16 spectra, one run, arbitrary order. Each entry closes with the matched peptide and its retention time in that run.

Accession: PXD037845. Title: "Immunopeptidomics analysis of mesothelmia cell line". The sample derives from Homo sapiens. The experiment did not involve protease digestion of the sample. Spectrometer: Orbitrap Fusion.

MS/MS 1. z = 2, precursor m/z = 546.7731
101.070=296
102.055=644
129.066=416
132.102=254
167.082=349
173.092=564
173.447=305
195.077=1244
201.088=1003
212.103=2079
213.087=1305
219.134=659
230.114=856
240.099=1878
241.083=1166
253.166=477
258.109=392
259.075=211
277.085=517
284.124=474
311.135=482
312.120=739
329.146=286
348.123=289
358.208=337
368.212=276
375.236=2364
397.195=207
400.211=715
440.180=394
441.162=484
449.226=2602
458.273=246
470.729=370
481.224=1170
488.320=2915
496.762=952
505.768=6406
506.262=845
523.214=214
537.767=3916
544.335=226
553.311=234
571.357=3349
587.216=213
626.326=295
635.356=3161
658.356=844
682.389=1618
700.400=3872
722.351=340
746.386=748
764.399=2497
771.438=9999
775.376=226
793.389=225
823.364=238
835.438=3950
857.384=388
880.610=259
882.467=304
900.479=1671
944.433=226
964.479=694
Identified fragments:
  132.102 y1
  219.134 y2
  375.236 y3
  488.320 y4
  635.356 y5
  764.399 y6
  835.438 y7
  964.479 y8
  258.109 b2
  329.146 b3
  481.224 b8^2
  358.208 y3-17
  571.357 y5-64
  700.400 y6-64
  746.386 y6-18
  771.438 y7-64
  900.479 y8-64
  240.099 b2-18
  241.083 b2-17
  311.135 b3-18
  312.120 b3-17
  440.180 b4-18
  441.162 b4-17
  587.216 b5-18
  857.384 b7-17
  101.070 a1
  230.114 a2
  537.767 parent-18^2
  348.123 AEM(ox) internal
  102.055 E immonium
Call: QEAEM(ox)LRSI - confident
RT: 33.7 min

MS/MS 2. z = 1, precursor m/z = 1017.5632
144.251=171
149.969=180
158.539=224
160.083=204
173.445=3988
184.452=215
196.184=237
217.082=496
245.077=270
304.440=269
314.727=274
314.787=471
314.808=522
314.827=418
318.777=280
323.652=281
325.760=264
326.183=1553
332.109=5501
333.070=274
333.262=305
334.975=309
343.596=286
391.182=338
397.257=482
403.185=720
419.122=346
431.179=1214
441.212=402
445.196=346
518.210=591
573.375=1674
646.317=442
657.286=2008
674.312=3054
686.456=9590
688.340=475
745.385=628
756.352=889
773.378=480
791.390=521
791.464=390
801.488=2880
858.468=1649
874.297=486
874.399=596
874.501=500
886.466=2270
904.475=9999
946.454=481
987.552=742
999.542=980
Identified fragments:
  686.456 y6
  801.488 y7
  217.082 b2
  332.109 b3
  431.179 b4
  518.210 b5
  674.312 b6
  773.378 b7
  886.466 b8
  657.286 b6-17
  756.352 b7-17
  403.185 a4
  646.317 a6
  745.385 a7
  858.468 a8
  999.542 parent-18
  245.077 ED internal
Call: SEDVSRVLI - confident
RT: 52.4 min

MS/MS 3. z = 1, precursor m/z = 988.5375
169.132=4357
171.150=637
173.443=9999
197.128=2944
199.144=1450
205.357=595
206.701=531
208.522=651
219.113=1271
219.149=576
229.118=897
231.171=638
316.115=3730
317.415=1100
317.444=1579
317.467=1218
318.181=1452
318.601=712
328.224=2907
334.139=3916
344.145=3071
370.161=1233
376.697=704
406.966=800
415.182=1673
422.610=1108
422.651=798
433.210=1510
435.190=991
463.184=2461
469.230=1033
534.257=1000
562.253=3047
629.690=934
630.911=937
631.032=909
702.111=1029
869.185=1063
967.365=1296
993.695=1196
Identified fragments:
  231.171 y2
  328.224 y3
  229.118 b2
  344.145 b3
  415.182 b4
  562.253 b5
  534.257 a5
Call: VEDAFVPVI - confident
RT: 90.6 min

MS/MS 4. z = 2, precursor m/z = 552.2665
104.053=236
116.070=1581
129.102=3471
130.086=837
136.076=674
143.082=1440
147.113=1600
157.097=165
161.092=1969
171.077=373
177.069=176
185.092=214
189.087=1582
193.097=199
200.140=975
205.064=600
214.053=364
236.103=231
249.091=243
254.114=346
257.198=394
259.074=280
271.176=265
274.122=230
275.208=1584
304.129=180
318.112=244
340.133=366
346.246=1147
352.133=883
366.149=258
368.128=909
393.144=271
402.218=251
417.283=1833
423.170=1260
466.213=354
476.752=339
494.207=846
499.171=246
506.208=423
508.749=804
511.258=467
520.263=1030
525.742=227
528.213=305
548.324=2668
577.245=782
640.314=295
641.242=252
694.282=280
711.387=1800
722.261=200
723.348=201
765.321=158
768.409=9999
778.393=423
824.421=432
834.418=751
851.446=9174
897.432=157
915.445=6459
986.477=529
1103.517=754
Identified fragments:
  147.113 y1
  275.208 y2
  346.246 y3
  417.283 y4
  548.324 y5
  711.387 y6
  768.409 y7
  915.445 y8
  508.749 y9^2
  189.087 b2
  393.144 b4
  129.102 y1-18
  130.086 y1-17
  257.198 y2-18
  851.446 y8-64
  476.752 y9-64^2
  171.077 b2-18
  318.112 b3-18
  765.321 b8-64
  161.092 a2
  520.263 parent-64^2
  1103.517 parent
  143.082 AA internal
  177.069 M(ox)G-28 internal
  200.140 AK internal
  205.064 M(ox)G internal
  249.091 TM(ox) internal
  271.176 AAK internal
  274.122 MAA internal
  352.133 GYM internal
  366.149 YMA internal
  368.128 M(ox)GY internal
  402.218 MAAK internal
  423.170 GYMA internal
  499.171 M(ox)GYM internal
  104.053 M immonium
  136.076 Y immonium
Call: STM(ox)GYMAAKK - confident
RT: 19.5 min

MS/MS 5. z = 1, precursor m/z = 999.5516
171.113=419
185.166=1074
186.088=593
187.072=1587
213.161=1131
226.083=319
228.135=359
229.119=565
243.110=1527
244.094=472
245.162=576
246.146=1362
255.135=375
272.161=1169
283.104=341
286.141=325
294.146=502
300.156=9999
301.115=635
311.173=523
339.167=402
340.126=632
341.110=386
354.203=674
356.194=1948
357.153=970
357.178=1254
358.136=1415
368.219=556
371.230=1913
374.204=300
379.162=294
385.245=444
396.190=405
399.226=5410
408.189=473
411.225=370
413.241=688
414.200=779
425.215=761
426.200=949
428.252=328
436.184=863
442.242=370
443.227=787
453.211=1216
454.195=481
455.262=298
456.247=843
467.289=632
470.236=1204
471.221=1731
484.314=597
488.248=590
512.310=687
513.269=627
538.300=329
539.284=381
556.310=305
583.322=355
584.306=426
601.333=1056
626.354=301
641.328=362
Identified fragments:
  246.146 y2
  374.204 y3
  488.248 y5
  601.333 y6
  187.072 b2
  300.156 b3
  399.226 b4
  512.310 b5
  626.354 b7
  228.135 y2-18
  356.194 y3-18
  471.221 y5-17
  584.306 y6-17
  272.161 a3
  371.230 a4
  484.314 a5
  171.113 IG internal
  185.166 IV-28 internal
  186.088 GQ internal
  213.161 IV internal
  243.110 QN internal
  357.153 GGQN internal
Call: GEIVIGGQNI - confident
RT: 66.0 min

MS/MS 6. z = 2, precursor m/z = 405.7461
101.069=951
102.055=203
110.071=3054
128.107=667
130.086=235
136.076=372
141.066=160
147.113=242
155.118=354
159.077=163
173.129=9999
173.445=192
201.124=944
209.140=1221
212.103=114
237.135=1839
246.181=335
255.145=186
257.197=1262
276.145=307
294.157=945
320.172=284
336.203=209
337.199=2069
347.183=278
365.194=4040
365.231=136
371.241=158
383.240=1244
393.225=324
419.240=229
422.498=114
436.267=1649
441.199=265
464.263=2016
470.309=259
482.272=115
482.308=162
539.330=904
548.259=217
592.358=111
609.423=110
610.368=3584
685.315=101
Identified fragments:
  147.113 y1
  246.181 y2
  383.240 y3
  482.308 y4
  539.330 y5
  610.368 y6
  201.124 b2
  130.086 y1-17
  365.231 y3-18
  173.129 a2
  209.140 VH-28 internal
  237.135 VH internal
  294.157 GVH internal
  336.203 VHV internal
  365.194 AGVH internal
  393.225 GVHV internal
  110.071 H immonium
Call: TVAGVHVK - confident
RT: 23.8 min

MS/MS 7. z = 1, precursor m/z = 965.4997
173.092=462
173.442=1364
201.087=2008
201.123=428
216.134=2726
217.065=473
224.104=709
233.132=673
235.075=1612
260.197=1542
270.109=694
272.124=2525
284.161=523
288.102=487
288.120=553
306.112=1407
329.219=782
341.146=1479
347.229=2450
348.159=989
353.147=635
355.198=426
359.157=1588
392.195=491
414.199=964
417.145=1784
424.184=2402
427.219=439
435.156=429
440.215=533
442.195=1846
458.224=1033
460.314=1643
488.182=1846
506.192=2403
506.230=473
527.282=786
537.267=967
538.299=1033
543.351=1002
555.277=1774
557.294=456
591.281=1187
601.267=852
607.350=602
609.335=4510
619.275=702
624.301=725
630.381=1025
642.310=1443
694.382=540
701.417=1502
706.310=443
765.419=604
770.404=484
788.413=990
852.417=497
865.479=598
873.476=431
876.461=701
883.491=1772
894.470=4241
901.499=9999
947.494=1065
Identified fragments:
  260.197 y2
  347.229 y3
  460.314 y4
  607.350 y5
  694.382 y6
  765.419 y7
  894.470 y8
  201.087 b2
  272.124 b3
  359.157 b4
  506.192 b5
  619.275 b6
  706.310 b7
  329.219 y3-18
  543.351 y5-64
  630.381 y6-64
  701.417 y7-64
  341.146 b4-18
  442.195 b5-64
  488.182 b5-18
  555.277 b6-64
  601.267 b6-18
  642.310 b7-64
  770.404 b8-64
  173.092 a2
  591.281 a6
  901.499 parent-64
  947.494 parent-18
  270.109 EAS-18 internal
  288.102 ASM(ox)-18 internal
  288.120 EAS internal
  306.112 ASM(ox) internal
  348.159 SM(ox)I internal
  435.156 EASM(ox) internal
Call: AEASM(ox)ISKL - confident
RT: 31.2 min

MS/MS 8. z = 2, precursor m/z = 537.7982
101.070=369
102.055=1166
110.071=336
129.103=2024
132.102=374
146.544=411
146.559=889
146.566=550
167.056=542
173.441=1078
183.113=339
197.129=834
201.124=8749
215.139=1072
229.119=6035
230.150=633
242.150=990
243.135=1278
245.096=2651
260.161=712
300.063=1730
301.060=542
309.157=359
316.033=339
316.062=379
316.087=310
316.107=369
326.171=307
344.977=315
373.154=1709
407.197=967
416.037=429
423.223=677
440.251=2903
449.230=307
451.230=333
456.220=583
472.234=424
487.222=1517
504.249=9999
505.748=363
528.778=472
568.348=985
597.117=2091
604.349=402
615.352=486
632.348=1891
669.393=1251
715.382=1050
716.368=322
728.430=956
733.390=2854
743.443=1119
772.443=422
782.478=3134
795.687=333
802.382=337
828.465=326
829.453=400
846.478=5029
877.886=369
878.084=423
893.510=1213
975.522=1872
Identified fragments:
  132.102 y1
  260.161 y2
  407.197 y3
  504.249 y4
  632.348 y5
  733.390 y6
  846.478 y7
  975.522 y8
  229.119 b2
  242.150 y2-18
  243.135 y2-17
  440.251 y4-64
  487.222 y4-17
  568.348 y5-64
  669.393 y6-64
  715.382 y6-18
  716.368 y6-17
  782.478 y7-64
  828.465 y7-18
  829.453 y7-17
  201.124 a2
  197.129 LT-18 internal
  215.139 LT internal
  230.150 TK internal
  245.096 PM(ox) internal
  373.154 PM(ox)Q internal
  101.070 Q immonium
  102.055 E immonium
Call: VELTKPM(ox)QI - confident
RT: 38.9 min

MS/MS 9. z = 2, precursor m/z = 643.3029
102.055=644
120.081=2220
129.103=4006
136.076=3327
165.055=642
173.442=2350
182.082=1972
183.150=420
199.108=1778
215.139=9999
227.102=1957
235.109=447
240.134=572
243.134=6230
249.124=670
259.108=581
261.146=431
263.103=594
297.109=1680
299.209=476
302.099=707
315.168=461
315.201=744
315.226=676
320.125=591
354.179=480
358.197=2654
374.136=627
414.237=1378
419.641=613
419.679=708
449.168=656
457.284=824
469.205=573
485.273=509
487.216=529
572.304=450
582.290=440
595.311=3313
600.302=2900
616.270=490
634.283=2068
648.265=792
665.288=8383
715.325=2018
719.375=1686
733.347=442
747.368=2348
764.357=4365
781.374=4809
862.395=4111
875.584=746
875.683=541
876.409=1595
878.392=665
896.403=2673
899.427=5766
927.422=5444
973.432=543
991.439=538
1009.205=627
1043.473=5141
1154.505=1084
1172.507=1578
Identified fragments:
  182.082 y1
  297.109 y2
  595.311 y5
  781.374 y7
  896.403 y8
  1043.473 y9
  1172.507 y10
  243.134 b2
  876.409 b8
  764.357 y7-17
  878.392 y8-18
  1154.505 y10-18
  487.216 b4-18
  215.139 a2
  235.109 FD-28 internal
  263.103 FD internal
  299.209 KGL internal
  302.099 DGE internal
  315.168 GEK internal
  320.125 FDG internal
  414.237 KGLD internal
  449.168 EFDG internal
  102.055 E immonium
  120.081 F immonium
  136.076 Y immonium
Call: IEFDGEKGLDY - confident
RT: 60.3 min

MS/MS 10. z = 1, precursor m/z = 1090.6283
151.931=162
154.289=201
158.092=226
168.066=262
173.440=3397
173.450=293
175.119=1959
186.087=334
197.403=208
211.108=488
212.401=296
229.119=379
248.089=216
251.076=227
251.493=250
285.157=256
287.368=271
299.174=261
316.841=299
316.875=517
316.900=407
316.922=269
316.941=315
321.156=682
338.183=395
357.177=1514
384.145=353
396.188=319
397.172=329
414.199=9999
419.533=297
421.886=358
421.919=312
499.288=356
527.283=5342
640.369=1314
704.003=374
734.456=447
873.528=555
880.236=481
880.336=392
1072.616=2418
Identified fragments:
  338.183 y2
  734.456 y6
  357.177 b3
  414.199 b4
  527.283 b5
  640.369 b6
  396.188 b4-18
  397.172 b4-17
  499.288 a5
  1072.616 parent-18
  285.157 LNG internal
Call: ELNGIIIRY - confident
RT: 78.9 min

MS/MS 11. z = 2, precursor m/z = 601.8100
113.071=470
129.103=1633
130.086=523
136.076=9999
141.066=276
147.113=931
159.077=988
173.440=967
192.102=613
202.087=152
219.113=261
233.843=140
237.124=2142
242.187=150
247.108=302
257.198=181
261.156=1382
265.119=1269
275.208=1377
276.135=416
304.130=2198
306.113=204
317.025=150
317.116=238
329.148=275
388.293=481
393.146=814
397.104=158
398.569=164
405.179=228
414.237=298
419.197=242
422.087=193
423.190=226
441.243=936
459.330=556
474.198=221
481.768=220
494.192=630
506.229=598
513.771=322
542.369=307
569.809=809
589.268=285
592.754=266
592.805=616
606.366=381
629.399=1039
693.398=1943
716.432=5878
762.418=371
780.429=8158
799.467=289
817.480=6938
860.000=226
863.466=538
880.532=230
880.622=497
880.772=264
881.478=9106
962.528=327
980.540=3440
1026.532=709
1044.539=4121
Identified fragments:
  147.113 y1
  275.208 y2
  388.293 y3
  459.330 y4
  606.366 y5
  693.398 y6
  780.429 y7
  881.478 y8
  441.243 y8^2
  1044.539 y9
  159.077 b2
  423.190 b4
  129.103 y1-18
  130.086 y1-17
  257.198 y2-18
  542.369 y5-64
  629.399 y6-64
  716.432 y7-64
  762.418 y7-18
  817.480 y8-64
  863.466 y8-18
  980.540 y9-64
  1026.532 y9-18
  513.771 y9-18^2
  141.066 b2-18
  304.130 b3-18
  405.179 b4-18
  569.809 parent-64^2
  592.805 parent-18^2
  237.124 TY-28 internal
  242.187 LK internal
  247.108 TY-18 internal
  265.119 TY internal
  306.113 SM(ox)A internal
  393.146 SSM(ox)A internal
  419.197 SM(ox)AL internal
  136.076 Y immonium
Call: GTYTSSM(ox)ALKK - confident
RT: 20.6 min

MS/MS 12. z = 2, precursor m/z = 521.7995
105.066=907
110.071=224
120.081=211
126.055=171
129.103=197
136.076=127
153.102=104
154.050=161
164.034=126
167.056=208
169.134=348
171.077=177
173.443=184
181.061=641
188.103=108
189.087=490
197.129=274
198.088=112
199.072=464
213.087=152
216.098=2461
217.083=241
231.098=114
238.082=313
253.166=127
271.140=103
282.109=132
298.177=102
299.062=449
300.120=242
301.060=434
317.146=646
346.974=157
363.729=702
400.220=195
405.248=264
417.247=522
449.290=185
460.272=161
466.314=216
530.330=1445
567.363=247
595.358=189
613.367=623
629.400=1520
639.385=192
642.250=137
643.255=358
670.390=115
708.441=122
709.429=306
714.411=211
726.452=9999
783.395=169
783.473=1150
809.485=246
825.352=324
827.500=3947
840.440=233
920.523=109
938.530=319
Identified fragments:
  417.247 y3
  530.330 y4
  629.400 y5
  726.452 y6
  363.729 y6^2
  827.500 y7
  216.098 b2
  317.146 b3
  400.220 y3-17
  708.441 y6-18
  709.429 y6-17
  809.485 y7-18
  405.248 y7-18^2
  938.530 y8-17
  198.088 b2-18
  199.072 b2-17
  300.120 b3-17
  188.103 a2
  169.134 PV-28 internal
  197.129 PV internal
  298.177 TPV internal
  466.314 PVLR internal
  595.358 PVLRE internal
Call: SQTPVLREL - confident
RT: 45.3 min

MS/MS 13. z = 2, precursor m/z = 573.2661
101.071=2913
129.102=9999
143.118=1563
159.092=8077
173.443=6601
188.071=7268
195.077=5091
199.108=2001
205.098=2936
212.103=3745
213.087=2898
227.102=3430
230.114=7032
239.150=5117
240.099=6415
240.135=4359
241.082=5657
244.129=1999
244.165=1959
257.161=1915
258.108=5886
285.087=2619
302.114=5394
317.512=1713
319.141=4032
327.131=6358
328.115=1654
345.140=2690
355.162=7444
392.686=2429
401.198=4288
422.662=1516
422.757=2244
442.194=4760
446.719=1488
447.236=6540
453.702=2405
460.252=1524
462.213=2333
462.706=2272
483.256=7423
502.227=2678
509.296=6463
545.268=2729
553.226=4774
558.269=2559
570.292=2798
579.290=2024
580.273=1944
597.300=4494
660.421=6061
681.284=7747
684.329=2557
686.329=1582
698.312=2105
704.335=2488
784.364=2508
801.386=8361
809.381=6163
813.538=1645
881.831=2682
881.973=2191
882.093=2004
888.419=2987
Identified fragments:
  205.098 y1
  319.141 y2
  447.236 y3
  704.335 y5
  801.386 y6
  401.198 y6^2
  888.419 y7
  258.108 b2
  345.140 b3
  442.194 b4
  302.114 y2-17
  558.269 y4-17
  686.329 y5-18
  784.364 y6-17
  392.686 y6-17^2
  240.099 b2-18
  241.082 b2-17
  327.131 b3-18
  328.115 b3-17
  553.226 b5-18
  681.284 b6-18
  809.381 b7-18
  462.213 b8-18^2
  462.706 b8-17^2
  101.071 a1
  230.114 a2
  199.108 PE-28 internal
  227.102 PE internal
  257.161 QK internal
  355.162 PEQ internal
  483.256 PEQK internal
  597.300 PEQKN internal
  159.092 W immonium
Call: QESPEQKNW - confident
RT: 26.8 min

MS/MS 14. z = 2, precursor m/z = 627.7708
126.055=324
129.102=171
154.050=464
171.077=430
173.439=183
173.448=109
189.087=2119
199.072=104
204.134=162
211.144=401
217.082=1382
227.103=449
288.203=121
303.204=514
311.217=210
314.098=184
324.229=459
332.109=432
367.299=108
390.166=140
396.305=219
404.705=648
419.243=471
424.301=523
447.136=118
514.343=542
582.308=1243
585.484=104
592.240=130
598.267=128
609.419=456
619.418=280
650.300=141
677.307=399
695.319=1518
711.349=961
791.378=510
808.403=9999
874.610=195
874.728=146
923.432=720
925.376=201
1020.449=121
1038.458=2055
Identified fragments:
  288.203 y2
  419.243 y3
  582.308 y4
  711.349 y5
  808.403 y6
  404.705 y6^2
  923.432 y7
  1038.458 y8
  217.082 b2
  332.109 b3
  447.136 b4
  791.378 y6-17
  1020.449 y8-18
  199.072 b2-18
  314.098 b3-18
  189.087 a2
  227.103 PE internal
  390.166 PEY internal
  677.307 PEYMR internal
Call: SEDDPEYMRL - confident
RT: 54.2 min

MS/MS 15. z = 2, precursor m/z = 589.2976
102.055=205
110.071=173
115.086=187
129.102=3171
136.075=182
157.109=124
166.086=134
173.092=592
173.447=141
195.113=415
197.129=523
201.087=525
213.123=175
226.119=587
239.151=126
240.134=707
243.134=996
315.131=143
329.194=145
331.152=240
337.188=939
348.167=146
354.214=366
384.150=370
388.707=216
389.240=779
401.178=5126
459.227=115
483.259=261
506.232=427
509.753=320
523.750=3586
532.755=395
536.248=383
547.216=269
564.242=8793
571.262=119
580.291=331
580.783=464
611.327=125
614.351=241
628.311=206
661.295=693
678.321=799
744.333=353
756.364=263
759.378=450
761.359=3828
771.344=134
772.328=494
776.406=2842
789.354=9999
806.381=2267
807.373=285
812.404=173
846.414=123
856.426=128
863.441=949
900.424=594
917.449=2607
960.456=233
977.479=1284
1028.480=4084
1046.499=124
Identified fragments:
  389.240 y3
  614.351 y5
  401.178 b3
  564.242 b4
  661.295 b5
  331.152 b5^2
  789.354 b6
  917.449 b7
  459.227 b7^2
  1046.499 b8
  523.750 b8^2
  243.134 y2-18
  384.150 b3-17
  547.216 b4-17
  771.344 b6-18
  772.328 b6-17
  900.424 b7-17
  1028.480 b8-18
  536.248 a4
  761.359 a6
  580.291 parent-18^2
  580.783 parent-17^2
  226.119 PQ internal
  354.214 PQK internal
  483.259 PQKE internal
  102.055 E immonium
  136.075 Y immonium
Call: REDYPQKEI - confident
RT: 25.6 min

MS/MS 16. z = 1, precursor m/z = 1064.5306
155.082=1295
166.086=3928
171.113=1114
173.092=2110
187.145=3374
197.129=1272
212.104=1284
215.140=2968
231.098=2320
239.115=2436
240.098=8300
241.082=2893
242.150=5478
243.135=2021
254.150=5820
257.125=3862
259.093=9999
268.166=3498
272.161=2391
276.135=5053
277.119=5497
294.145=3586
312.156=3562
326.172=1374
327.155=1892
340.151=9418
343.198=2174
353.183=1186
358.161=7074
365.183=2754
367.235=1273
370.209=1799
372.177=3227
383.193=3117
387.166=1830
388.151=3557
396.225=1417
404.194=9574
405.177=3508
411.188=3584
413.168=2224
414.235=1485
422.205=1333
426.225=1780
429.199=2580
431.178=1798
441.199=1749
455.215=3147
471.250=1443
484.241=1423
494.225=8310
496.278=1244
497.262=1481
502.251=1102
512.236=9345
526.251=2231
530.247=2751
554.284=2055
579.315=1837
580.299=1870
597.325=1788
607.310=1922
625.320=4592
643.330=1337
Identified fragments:
  166.086 y1
  294.145 y2
  422.205 y3
  259.093 b2
  358.161 b3
  429.199 b4
  530.247 b5
  643.330 b6
  276.135 y2-18
  404.194 y3-18
  411.188 b4-18
  512.236 b5-18
  625.320 b6-18
  231.098 a2
  502.251 a5
  254.150 VAT-18 internal
  272.161 VAT internal
  343.198 TLQ internal
  370.209 LQQ internal
  414.235 ATLQ internal
Call: EEVATLQQF - confident
RT: 67.1 min